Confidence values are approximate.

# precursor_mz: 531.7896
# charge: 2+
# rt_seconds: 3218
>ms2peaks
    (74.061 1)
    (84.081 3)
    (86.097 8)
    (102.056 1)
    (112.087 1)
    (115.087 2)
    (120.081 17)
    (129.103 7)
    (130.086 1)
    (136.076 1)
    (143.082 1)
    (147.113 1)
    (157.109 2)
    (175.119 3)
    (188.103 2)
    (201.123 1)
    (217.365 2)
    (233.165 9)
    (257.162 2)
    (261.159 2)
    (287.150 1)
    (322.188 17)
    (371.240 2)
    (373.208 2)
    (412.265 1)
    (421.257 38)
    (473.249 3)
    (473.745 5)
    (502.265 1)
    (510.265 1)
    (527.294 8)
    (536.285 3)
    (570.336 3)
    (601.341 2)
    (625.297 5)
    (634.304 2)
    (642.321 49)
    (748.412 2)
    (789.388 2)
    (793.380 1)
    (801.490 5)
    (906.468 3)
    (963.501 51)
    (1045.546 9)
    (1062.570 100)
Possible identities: {"RLAADDFRV": 0.99}
PTMs: none
Molecular formula: C46H75N15O14
Mass error: +2.7 ppm
Explained intensity: 63%
Bonds covered: 7 of 8
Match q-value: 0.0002
Organism: Homo sapiens
Fragment assignments: 86.097: Imm-L/I | 112.087: Imm-R-NH3 | 120.081: Imm-F | 257.162: y2-NH3 | 412.265: b4 | 421.257: y3 | 473.249: b8(2+) | 510.265: b5-NH3 | 527.294: b5 | 536.285: y4 | 625.297: b6-NH3 | 642.321: b6 | 789.388: b7 | 793.380: y7 | 906.468: y8 | 1062.570: p

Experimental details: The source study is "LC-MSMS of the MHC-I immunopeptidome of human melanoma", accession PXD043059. Species sampled: Homo sapiens. Conditions of this sample: extract: MHC class I immunoprecipitated peptides. No protease step here; the peptides were measured undigested. Instrument | orbitrap.